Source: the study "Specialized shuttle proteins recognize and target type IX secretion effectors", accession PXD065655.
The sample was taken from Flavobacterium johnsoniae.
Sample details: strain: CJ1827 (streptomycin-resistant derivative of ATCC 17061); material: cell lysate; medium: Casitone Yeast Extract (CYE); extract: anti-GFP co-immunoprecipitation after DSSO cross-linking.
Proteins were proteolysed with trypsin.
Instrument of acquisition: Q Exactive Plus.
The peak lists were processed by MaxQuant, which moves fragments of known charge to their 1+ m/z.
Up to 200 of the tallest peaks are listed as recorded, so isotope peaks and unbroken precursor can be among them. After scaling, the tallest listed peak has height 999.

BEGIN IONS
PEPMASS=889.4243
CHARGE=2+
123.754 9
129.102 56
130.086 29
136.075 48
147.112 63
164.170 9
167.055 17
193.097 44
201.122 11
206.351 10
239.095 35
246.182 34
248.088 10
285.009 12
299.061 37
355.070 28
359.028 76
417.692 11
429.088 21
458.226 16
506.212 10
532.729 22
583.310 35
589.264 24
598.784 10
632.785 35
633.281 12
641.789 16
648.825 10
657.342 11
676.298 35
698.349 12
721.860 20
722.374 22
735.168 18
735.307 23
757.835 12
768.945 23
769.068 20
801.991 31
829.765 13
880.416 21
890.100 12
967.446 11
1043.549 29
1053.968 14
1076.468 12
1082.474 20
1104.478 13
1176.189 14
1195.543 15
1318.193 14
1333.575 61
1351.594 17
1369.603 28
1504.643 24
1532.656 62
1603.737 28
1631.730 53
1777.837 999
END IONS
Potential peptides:
* YD(+57.02)ENRPYSISSYVK | 35%
* (+57.02)-YDENRPYSISSYVK | 35%
The peaks do not settle the modification site.
Peaks accounted for for the first candidate: y1-H2O (129.102) | y1-NH3 (130.086) | immonium Y (136.075) | y1 (147.112) | y2 (246.182) | b8-H2O 2+ (532.729) | y5 (583.310) | b9-H2O 2+ (589.264) | b10-H2O 2+ (632.785) | b10-H2O 2+ isotope (633.281) | b10 2+ (641.789) | y11-NH3 2+ (648.825) | y11 2+ (657.342) | b11-H2O 2+ (676.298) | y12 2+ (721.860) | b5 (735.307) | b12-H2O 2+ (757.835) | parent-H2O 2+ (880.416) | y9 (1043.549) | b8 (1082.474) | b9 (1195.543) | b11-H2O (1351.594) | b11 (1369.603) | b12 (1532.656) | a13 (1603.737) | b13 (1631.730) | parent (1777.837)